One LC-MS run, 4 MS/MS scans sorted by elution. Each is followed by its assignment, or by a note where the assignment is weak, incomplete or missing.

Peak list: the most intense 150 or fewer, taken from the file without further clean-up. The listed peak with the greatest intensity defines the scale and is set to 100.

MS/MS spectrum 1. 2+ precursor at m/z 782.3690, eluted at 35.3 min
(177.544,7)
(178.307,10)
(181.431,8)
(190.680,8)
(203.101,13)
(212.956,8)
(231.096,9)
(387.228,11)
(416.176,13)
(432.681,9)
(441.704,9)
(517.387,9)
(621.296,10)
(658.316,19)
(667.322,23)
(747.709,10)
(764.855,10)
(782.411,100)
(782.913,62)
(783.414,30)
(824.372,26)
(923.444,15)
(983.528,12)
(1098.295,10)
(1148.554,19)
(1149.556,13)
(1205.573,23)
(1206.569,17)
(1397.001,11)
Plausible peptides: {"TEQGPQVD(cam)ETQFK": "20%", "TEQGPQVDE(cam)TQFK": "15%", "none of these": "65%"}
Measured neutral mass: 1562.723 Da
Marked peaks (top candidate):
| m/z | ion |
|---|---|
| 824.372 | y6 |
| 1205.573 | y10 |
| 667.322 | y11²⁺ |
| 1148.554 | y9 |
| 658.316 | y11-H2O²⁺ |
| 1206.569 | y10 isotope |
| 923.444 | y7 |
| 416.176 | b4 |
| 203.101 | a2 |
| 1149.556 | y9 isotope |
| 231.096 | b2 |

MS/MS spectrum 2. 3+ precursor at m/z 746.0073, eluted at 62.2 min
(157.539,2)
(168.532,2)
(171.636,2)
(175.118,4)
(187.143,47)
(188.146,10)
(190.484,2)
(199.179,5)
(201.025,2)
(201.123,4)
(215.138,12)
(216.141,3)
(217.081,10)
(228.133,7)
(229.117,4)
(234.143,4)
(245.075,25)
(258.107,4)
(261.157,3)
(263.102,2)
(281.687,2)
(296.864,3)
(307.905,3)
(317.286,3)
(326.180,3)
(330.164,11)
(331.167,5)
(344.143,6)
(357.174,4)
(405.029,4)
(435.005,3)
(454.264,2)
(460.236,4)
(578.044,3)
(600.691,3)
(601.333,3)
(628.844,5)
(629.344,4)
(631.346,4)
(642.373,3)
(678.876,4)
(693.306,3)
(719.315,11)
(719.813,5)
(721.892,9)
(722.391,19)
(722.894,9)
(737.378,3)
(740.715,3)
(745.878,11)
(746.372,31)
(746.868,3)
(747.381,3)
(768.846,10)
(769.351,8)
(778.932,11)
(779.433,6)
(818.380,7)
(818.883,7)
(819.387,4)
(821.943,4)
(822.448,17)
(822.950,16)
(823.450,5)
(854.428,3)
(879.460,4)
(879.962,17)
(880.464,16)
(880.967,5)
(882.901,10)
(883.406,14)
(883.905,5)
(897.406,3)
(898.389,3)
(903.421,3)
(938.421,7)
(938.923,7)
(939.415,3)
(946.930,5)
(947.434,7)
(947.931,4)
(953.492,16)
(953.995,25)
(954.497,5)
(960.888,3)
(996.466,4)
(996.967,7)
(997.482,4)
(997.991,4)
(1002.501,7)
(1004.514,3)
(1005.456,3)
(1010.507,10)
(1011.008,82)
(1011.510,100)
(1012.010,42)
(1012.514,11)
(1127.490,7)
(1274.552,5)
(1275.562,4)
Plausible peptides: {"DEVQEVVYFSAADH(cam)EPESK": "45%", "DEVQEVVYFSAAD(cam)HEPESK": "15%", "DEVQEVVYFSAADHE(cam)PESK": "10%", "none of these": "30%"}
Measured neutral mass: 2235.000 Da
Marked peaks (top candidate):
| m/z | ion |
|---|---|
| 245.075 | b2 |
| 883.406 | y15²⁺ isotope |
| 719.315 | y12²⁺ |
| 882.901 | y15²⁺ |
| 768.846 | y13²⁺ |
| 217.081 | a2 |
| 769.351 | y13²⁺ isotope |
| 947.434 | y16²⁺ isotope |
| 938.421 | y16-NH3²⁺ |
| 938.923 | y16-NH3²⁺ isotope |
| 996.967 | y17²⁺ isotope |
| 1127.490 | y10 |
| 818.883 | y14²⁺ isotope |
| 818.380 | y14²⁺ |
| 344.143 | b3 |
| 946.930 | y16²⁺ |
| 1274.552 | y11 |
| 883.905 | y15²⁺ 2nd isotope |
| 719.813 | y12²⁺ isotope |
| 947.931 | y16²⁺ 2nd isotope |
| 357.174 | internal EVQ |
| 1275.562 | y11 isotope |
| 234.143 | y2 |
| 258.107 | internal AAD |
| 819.387 | y14²⁺ 2nd isotope |
| 460.236 | y4 |
| 996.466 | y17²⁺ |
| 898.389 | y7 |

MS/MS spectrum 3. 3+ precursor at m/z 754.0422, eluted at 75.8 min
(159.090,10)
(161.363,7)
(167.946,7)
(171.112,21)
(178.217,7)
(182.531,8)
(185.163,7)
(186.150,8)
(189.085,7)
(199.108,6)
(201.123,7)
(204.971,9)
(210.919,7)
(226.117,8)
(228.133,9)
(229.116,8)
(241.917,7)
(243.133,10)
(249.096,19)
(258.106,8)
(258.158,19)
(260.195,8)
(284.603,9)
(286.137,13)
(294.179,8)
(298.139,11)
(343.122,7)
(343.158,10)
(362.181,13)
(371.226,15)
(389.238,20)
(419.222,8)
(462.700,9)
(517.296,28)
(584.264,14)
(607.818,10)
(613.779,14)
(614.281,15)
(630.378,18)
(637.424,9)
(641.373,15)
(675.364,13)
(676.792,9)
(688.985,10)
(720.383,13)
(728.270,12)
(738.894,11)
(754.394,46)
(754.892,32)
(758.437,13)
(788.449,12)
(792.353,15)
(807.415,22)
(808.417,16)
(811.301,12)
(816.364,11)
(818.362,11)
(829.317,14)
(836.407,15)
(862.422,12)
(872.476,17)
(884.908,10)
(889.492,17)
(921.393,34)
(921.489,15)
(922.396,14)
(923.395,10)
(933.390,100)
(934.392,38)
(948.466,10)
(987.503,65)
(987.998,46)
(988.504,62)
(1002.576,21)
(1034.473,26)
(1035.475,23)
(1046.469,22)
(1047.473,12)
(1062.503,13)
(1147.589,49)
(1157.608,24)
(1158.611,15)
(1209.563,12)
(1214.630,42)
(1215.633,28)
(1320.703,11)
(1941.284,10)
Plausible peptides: {"(cam)-APQETYADIGGLDNQIQEIK": "65%", "none of these": "35%"}
Measured neutral mass: 2259.105 Da
Marked peaks:
| m/z | ion |
|---|---|
| 933.390 | b8 |
| 987.503 | y8 |
| 988.504 | y8 isotope |
| 1214.630 | y11 |
| 934.392 | b8 isotope |
| 1215.633 | y11 isotope |
| 517.296 | y4 |
| 1157.608 | y10 |
| 1046.469 | b9 |
| 389.238 | y3 |
| 630.378 | y5 |
| 872.476 | y7 |
| 1158.611 | y10 isotope |
| 371.226 | y3-H2O |
| 584.264 | b5 |
| 286.137 | internal DIG |
| 758.437 | y6 |
| 1047.473 | b9 isotope |
| 818.362 | b7 |
| 343.158 | internal LDN |
| 607.818 | y11²⁺ |
| 228.133 | internal IGG |
| 226.117 | b2 |
| 260.195 | y2 |

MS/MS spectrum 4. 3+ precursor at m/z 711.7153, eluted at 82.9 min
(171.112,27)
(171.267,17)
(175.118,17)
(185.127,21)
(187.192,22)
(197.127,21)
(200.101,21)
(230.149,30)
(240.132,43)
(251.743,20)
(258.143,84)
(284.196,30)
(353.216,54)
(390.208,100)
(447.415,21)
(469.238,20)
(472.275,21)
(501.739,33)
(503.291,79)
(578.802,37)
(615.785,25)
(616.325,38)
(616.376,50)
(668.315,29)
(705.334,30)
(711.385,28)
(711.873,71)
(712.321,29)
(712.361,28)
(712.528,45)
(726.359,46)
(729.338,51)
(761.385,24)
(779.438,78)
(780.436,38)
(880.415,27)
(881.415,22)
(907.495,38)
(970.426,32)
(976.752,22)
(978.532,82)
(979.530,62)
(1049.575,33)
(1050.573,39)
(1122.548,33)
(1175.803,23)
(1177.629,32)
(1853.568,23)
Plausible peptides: {"(cam)-VTITGSPAATQAAQYLISQR": "75%", "none of these": "25%"}
Measured neutral mass: 2132.124 Da
Marked peaks:
| m/z | ion |
|---|---|
| 390.208 | y3 |
| 258.143 | b2 |
| 978.532 | y8 |
| 503.291 | y4 |
| 779.438 | y6 |
| 979.530 | y8 isotope |
| 353.216 | b3-H2O |
| 616.376 | y5 |
| 240.132 | b2-H2O |
| 1050.573 | y9 isotope |
| 780.436 | y6 isotope |
| 907.495 | y7 |
| 616.325 | b6 |
| 1049.575 | y9 |
| 1177.629 | y10 |
| 230.149 | a2 |
| 200.101 | internal QA |
| 472.275 | b4 |
| 469.238 | internal PAATQ |
| 175.118 | y1 |

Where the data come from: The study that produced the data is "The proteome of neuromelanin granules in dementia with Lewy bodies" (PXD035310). Species: Homo sapiens. The proteins were cleaved with trypsin. The mass spectrometer used was Orbitrap Fusion Lumos, with HCD as the fragmentation method.